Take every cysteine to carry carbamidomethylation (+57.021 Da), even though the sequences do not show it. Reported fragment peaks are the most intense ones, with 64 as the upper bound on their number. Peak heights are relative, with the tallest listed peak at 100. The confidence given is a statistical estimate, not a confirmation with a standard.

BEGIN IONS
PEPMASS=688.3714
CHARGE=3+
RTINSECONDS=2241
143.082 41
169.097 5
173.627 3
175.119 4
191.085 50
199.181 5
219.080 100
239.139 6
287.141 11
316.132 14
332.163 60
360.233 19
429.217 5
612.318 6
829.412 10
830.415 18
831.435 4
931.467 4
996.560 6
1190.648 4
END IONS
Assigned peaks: 360.233 y3, 612.318 y5, 996.560 y9, 1190.648 y11, 219.080 b2, 332.163 b3, 191.085 a2, 169.097 int. PA, 316.132 int. PAM[Oxidation], 429.217 int. IPAM[Oxidation]
Top hit: SMIIPAM[Oxidation]LGHTIAVHDGRK (good)
Modifications: oxidation on M7 | Molecular formula: C89H151N27O25S2 | Share of listed intensity explained: 71% | Bond coverage: 6 of 18 | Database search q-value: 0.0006 | Residues whose order the peaks leave open: S1-M2, I4-L8, G9-H10, T11-V14, H15-D16, G17-K19

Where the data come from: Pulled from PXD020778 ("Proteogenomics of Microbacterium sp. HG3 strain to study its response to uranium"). The sample derives from Microbacterium sp. Recorded for this sample: strain: HG3. enzyme=trypsin. The experiment used Q Exactive HF as its mass spectrometer.